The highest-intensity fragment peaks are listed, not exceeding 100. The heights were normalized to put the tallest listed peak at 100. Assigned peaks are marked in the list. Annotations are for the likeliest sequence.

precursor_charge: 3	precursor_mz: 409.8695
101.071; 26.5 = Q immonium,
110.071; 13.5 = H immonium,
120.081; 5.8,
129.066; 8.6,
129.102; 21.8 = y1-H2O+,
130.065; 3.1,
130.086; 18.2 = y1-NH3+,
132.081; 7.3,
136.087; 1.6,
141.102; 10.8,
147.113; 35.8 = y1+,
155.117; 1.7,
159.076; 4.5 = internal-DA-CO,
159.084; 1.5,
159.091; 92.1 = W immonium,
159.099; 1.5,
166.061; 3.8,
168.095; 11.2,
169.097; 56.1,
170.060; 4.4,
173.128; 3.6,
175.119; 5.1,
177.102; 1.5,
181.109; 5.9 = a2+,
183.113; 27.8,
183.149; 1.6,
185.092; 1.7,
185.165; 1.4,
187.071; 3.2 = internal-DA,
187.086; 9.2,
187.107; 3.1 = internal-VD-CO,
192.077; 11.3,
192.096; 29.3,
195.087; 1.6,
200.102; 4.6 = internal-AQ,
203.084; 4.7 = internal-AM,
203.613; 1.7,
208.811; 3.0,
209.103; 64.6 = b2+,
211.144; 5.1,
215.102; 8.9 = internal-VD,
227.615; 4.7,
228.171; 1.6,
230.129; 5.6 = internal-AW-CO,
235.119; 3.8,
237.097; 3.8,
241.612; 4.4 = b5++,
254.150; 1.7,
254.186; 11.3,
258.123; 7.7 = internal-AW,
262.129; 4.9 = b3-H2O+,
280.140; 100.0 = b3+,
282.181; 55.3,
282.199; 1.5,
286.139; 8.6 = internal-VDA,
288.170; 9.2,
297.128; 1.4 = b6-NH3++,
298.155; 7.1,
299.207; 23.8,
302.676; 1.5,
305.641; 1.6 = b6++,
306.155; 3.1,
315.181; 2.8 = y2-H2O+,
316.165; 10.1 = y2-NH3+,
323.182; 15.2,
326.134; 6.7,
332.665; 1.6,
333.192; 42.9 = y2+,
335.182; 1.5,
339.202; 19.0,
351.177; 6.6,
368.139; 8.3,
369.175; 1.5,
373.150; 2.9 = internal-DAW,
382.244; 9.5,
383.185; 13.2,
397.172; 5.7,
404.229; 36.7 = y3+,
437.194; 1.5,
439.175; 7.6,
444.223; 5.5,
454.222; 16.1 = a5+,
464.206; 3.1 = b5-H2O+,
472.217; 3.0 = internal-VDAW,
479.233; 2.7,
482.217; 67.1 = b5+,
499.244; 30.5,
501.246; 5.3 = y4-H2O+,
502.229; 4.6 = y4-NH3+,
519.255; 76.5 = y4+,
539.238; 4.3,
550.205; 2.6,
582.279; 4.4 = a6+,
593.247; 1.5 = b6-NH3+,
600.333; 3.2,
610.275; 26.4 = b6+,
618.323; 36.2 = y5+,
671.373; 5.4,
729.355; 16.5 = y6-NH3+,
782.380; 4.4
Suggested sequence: AHAMAQVDAWK
Chance of being right: 99%
Calculated monoisotopic mass: 1226.5866 Da | Backbone bonds with an ion: 8 of 10 | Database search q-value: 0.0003 | Precursor neutral mass: 1226.587 Da | Residues the ladder does not order: A1-H2, M4-A5

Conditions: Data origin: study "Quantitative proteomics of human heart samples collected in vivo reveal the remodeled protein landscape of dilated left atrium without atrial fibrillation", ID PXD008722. The material is from Homo sapiens. Experimental condition: material: right atrium biopsy; clinical group: mitral valve regurgitation; fraction: 10. Proteins were subjected to digestion with trypsin. The spectra come from Q Exactive, and fragmentation was by HCD.